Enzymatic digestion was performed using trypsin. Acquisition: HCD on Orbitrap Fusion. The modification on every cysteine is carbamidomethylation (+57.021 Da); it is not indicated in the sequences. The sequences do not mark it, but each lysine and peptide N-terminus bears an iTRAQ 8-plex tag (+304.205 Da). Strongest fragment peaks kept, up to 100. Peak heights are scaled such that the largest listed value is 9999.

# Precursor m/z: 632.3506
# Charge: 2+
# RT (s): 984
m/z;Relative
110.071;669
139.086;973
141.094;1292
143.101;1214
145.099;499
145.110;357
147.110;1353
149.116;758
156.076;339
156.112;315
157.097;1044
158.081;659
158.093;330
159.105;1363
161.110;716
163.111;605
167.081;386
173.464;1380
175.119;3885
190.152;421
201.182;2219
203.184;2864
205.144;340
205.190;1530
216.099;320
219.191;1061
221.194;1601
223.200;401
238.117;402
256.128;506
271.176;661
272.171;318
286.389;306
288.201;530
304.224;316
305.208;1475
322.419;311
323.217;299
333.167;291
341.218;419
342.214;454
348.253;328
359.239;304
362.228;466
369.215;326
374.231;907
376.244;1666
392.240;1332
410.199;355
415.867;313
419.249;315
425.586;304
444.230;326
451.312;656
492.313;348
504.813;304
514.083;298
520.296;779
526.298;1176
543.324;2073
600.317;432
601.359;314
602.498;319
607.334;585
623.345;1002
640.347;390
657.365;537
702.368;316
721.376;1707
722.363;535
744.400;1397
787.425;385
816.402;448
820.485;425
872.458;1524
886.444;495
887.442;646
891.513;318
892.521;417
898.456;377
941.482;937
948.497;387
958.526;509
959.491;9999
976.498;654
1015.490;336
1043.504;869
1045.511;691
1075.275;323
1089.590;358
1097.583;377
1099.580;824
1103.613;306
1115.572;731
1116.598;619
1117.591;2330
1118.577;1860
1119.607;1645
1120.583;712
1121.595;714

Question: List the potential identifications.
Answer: SQSNPSALR [99%]

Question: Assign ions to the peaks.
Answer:
y1: 175.119
y5: 543.324
b4: 721.376
y8: 872.458
y7: 744.400
b1: 392.240
y5-NH3: 526.298
prec-H2O 2+: 623.345
b2: 520.296
y2-NH3: 271.176
b7: 976.498
b6-H2O: 887.442
b3: 607.334
y6: 657.365
y2: 288.201
internal PSA: 256.128
y3-NH3: 342.214
internal PSA-H2O: 238.117
y6-NH3: 640.347
a7: 948.497
b8: 1089.590
a2: 492.313
y1-NH3: 158.093
internal PSAL: 369.215
y5 2+: 272.171
y3: 359.239

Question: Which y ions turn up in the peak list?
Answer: y1, y2, y3, y5, y6, y7 and y8.

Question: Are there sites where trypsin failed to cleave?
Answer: Missed cleavages: none.

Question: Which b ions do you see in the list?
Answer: b1, b2, b3, b4, b7 and b8.

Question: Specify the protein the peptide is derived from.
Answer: Transitional endoplasmic reticulum ATPase (VCP, P03974), residues 457 to 465; the same sequence is also encoded elsewhere (other genes: 16).